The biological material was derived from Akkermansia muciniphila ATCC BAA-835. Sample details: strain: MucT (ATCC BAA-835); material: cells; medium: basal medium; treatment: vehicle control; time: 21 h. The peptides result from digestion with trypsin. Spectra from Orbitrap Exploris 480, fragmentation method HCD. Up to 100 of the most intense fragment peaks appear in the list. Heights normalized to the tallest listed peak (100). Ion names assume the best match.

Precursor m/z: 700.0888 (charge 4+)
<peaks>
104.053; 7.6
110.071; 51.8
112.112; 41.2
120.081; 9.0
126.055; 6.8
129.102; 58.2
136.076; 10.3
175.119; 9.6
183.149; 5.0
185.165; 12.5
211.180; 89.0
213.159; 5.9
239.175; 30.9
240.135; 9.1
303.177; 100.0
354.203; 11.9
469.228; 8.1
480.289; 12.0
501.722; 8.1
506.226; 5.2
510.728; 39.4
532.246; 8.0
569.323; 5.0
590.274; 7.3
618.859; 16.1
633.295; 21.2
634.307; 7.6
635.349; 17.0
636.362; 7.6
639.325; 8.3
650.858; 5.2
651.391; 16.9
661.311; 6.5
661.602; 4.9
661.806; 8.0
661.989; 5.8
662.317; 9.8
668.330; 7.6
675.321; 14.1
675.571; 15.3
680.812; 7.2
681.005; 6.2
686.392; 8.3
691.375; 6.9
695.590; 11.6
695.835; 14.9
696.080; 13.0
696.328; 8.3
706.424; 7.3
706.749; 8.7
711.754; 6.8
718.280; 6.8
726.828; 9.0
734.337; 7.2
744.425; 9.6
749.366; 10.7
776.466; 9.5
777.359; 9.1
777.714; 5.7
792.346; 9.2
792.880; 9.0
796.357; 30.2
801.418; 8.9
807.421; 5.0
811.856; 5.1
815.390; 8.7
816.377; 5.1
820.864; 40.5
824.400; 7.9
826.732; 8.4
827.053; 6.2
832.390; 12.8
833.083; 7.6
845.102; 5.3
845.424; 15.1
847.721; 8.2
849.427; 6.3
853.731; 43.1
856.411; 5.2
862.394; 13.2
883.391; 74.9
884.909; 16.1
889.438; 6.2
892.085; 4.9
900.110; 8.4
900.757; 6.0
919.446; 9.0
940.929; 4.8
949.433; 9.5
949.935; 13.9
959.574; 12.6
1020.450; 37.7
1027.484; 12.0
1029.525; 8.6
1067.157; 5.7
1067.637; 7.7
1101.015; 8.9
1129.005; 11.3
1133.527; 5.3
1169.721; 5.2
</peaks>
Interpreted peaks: 175.119 [y1 +R], 303.177 [y2 +Q], 532.246 [y4 +ND], 633.295 [y5 +T], 796.357 [y6 +Y], 883.391 [y7 +S], 1020.450 [y8 +H], 510.728 [y8^2], 1133.527 [y9 +I], 661.311 [y11^2 +ST], 726.828 [y12^2 +M], 792.346 [y13^2 +M], 820.864 [y14^2 +G], 884.909 [y15^2 +K], 590.274 [y15^3], 949.433 [y16^2 +E], 1027.484 [y18^2 +GV], 1101.015 [y19^2 +F], 734.337 [y19^3], 815.390 [y21^3 +DK], 853.731 [y22^3 +D], 239.175 [b2 +(+26.02)-VL], 354.203 [b3 +D], 469.228 [b4 +D], 801.418 [b7 +KFG], 1029.525 [b9 +VE], 889.438 [b16^2], 832.390 [b22^3], 501.722 [y8-18^2], 811.856 [y14-18^2], 940.929 [y16-17^2], 824.400 [b15-17^2], 211.180 [a2], 695.590 [parent-18^4], 695.835 [parent-17^4], 506.226 [int. DDKF], 104.053 [imm(M)], 110.071 [imm(H)], 120.081 [imm(F)], 136.076 [imm(Y)], 696.080 [parent-17^4 M+1], 696.328 [parent-17^4 M+2], 949.935 [y16^2 M+1]
Proposed peptides:
#1 (+26.02)-VLDDKFGVEKGMMSTIHSYTNDQR (prob. 0.80)
Observed mass: 2796.326 Da